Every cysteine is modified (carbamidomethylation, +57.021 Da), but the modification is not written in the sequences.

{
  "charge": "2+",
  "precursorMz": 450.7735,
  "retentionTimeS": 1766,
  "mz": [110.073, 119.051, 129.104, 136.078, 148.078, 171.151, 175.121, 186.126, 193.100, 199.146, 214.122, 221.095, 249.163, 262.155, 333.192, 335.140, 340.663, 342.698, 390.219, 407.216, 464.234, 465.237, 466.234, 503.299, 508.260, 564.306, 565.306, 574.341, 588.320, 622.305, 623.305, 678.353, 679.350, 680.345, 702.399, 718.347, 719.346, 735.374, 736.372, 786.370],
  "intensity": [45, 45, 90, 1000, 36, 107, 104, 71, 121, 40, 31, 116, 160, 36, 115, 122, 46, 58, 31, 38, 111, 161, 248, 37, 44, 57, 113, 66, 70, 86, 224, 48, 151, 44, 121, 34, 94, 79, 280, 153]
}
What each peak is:
m/z 175.121: y1 +R
m/z 390.219: y3 +TN
m/z 503.299: y4 +L
m/z 574.341: y5 +A
m/z 702.399: y6 +Q
m/z 199.146: b2 +VV
m/z 342.698: y6-H2O 2+
m/z 171.151: a2
Call: VVQALTNR (fairly high, 90%)
Chemical formula: C38H69N13O12 | Intensity explained: 12% | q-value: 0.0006 | Organism: Carnobacterium maltaromaticum | Neutral mass: 899.532 Da | Order taken from the database: T6-N7

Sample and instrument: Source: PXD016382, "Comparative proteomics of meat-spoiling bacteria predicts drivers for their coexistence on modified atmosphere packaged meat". The sample: material: bacterial cells; medium: meat simulation medium; time: exponential growth phase. Digestion protease: trypsin. Setup: Q Exactive HF-X, HCD.